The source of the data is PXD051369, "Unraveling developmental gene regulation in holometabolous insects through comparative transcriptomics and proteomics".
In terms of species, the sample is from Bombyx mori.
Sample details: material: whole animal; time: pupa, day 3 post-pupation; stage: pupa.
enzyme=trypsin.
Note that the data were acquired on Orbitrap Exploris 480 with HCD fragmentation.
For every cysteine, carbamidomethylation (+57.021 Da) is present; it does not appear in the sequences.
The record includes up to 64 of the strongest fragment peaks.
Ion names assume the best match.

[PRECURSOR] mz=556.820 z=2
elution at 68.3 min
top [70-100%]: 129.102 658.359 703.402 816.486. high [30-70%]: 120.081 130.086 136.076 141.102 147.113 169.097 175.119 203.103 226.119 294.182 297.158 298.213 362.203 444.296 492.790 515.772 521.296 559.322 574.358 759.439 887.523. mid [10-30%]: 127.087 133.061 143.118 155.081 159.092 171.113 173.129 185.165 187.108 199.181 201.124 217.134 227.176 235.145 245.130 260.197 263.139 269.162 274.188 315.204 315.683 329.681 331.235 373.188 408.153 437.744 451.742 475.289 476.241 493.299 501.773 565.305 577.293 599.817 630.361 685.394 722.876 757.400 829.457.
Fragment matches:
147.113	y1 +K
362.203	y4 +GSA
475.289	y5 +L
574.358	y6 +V
703.402	y7 +E
816.486	y8 +I
887.523	y9 +A
492.790	y10²⁺ +P
521.296	y11²⁺ +G
226.119	b3 +AGP
297.158	b4 +A
129.102	y1-H2O
130.086	y1-NH3
201.124	y2-NH3
685.394	y7-H2O
269.162	a4
Best match: AGPAIEVLGSAK - secure, 99%
Mods: none | Intensity explained: 36% | Bonds covered: 9 of 11 | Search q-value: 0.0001 | Precursor neutral mass: 1111.625 Da | Residues whose order the peaks leave open: G9-A11
Probable co-eluting peptide: RLNHHPFQVSIDVM(ox)SDKTVDAVVR, 5+, precursor 556.69. Ions: y1 175.119, y2 274.188, y4 444.296, y5 559.322, b5 658.359, y7 759.439